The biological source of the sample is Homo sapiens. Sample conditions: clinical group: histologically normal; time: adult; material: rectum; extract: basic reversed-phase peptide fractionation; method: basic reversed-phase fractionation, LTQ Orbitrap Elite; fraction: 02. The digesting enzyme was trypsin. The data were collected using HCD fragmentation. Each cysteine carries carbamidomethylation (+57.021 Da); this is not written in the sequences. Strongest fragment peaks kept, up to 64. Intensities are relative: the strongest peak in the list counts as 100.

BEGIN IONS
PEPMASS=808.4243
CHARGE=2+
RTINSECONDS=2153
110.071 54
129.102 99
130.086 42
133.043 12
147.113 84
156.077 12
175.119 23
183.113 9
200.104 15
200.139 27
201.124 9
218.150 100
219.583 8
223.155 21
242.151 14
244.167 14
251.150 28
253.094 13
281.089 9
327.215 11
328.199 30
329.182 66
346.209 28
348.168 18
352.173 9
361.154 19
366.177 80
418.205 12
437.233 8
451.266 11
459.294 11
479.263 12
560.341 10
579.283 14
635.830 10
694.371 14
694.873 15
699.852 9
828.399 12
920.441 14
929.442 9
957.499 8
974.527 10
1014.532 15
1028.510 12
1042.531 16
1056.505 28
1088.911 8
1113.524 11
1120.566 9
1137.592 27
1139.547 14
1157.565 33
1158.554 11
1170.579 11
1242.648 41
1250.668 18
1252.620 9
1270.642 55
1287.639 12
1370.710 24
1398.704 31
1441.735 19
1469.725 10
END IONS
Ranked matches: {"IDHIYREETLQAK": "very strong"}
Mods: none; Theoretical neutral mass: 1614.8366 Da; Bonds covered: 9 of 12; Protein's organism: Homo sapiens; Precursor neutral mass: 1614.834 Da; Order not fixed by the main ion series: I1-D2, R6-E8
Peak assignments: 218.150 is y2, 129.102 is y1-18, 147.113 is y1, 366.177 is b3, 329.182 is y3-17, 1270.642 is b10, 110.071 is imm H, 130.086 is y1-17, 1242.648 is a10, 1157.565 is b9, 1398.704 is b11, 328.199 is y3-18, 251.150 is int HI, 1056.505 is b8, 346.209 is y3, 1137.592 is y9, 200.139 is y2-18, 1370.710 is y11-17, 223.155 is int HI-28, 1250.668 is y10, 348.168 is b3-18, 200.104 is int QA, 694.873 is y11^2 M+1, 579.283 is b9^2, 1139.547 is b9-18, 242.151 is int LQ, 694.371 is y11^2, 253.094 is int DH, 479.263 is b4, 451.266 is a4, 459.294 is y4, 974.527 is y8, 560.341 is y5, 635.830 is b10^2, 201.124 is a2, 1120.566 is y9-17, 699.852 is b11^2, 957.499 is y8-17